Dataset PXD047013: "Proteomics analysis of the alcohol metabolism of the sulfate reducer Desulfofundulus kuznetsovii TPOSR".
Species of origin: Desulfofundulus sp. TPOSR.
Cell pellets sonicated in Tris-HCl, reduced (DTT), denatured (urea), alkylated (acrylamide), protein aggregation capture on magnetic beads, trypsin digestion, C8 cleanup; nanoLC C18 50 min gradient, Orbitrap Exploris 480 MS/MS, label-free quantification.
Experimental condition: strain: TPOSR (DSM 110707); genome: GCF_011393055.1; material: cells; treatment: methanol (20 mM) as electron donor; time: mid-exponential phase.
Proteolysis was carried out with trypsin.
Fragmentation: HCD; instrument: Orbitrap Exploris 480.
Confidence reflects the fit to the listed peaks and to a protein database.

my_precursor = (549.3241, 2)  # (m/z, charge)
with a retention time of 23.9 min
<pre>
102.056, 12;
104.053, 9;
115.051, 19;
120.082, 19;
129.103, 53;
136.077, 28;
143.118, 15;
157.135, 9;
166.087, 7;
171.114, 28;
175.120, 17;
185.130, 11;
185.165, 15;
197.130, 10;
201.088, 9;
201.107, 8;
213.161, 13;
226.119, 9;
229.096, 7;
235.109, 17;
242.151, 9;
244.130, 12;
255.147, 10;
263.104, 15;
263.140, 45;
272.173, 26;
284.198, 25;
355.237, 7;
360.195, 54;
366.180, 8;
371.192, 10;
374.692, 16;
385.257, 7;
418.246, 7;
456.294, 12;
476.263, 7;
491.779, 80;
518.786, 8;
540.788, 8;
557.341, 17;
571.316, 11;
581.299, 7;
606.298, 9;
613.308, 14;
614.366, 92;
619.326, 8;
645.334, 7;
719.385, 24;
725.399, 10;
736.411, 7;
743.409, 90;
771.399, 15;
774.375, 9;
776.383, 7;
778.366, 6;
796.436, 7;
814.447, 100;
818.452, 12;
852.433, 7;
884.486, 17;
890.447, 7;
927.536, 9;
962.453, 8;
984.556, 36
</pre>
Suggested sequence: LGLAEGTALPR [99%]
Modifications: none
Precursor error: +8.7 ppm
Intensity explained: 47%
Bonds covered: 10 of 10
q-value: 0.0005
Source protein: Phosphoribosylaminoimidazole-succinocarboxamide synthase (purC, A0A1M6IVI9)
Protein positions: 105-115
Fragment assignments:
<pre>
102.056, 12 "Imm-E";
104.053, 9 "none";
115.051, 19 "none";
120.082, 19 "none";
129.103, 53 "none";
136.077, 28 "none";
143.118, 15 "a_2+";
157.135, 9 "int. LA-CO";
166.087, 7 "none";
171.114, 28 "b_2+";
175.120, 17 "y_1+";
185.130, 11 "int. LA";
185.165, 15 "none";
197.130, 10 "none";
201.088, 9 "int. AE";
201.107, 8 "none";
213.161, 13 "none";
226.119, 9 "none";
229.096, 7 "none";
235.109, 17 "none";
242.151, 9 "int. GLA";
244.130, 12 "none";
255.147, 10 "y_2-NH3+";
263.104, 15 "none";
263.140, 45 "none";
272.173, 26 "y_2+";
284.198, 25 "b_3+";
355.237, 7 "b_4+";
360.195, 54 "none";
366.180, 8 "none";
371.192, 10 "int. GLAE";
374.692, 16 "none";
385.257, 7 "y_3+";
418.246, 7 "none";
456.294, 12 "y_4+";
476.263, 7 "none";
491.779, 80 "none";
518.786, 8 "none";
540.788, 8 "none";
557.341, 17 "y_5+";
571.316, 11 "none";
581.299, 7 "none";
606.298, 9 "none";
613.308, 14 "none";
614.366, 92 "y_6+";
619.326, 8 "none";
645.334, 7 "none";
719.385, 24 "none";
725.399, 10 "y_7-H2O+";
736.411, 7 "none";
743.409, 90 "y_7+";
771.399, 15 "none";
774.375, 9 "none";
776.383, 7 "none";
778.366, 6 "none";
796.436, 7 "y_8-H2O+";
814.447, 100 "y_8+";
818.452, 12 "none";
852.433, 7 "none";
884.486, 17 "none";
890.447, 7 "none";
927.536, 9 "y_9+";
962.453, 8 "none";
984.556, 36 "y_10+"
</pre>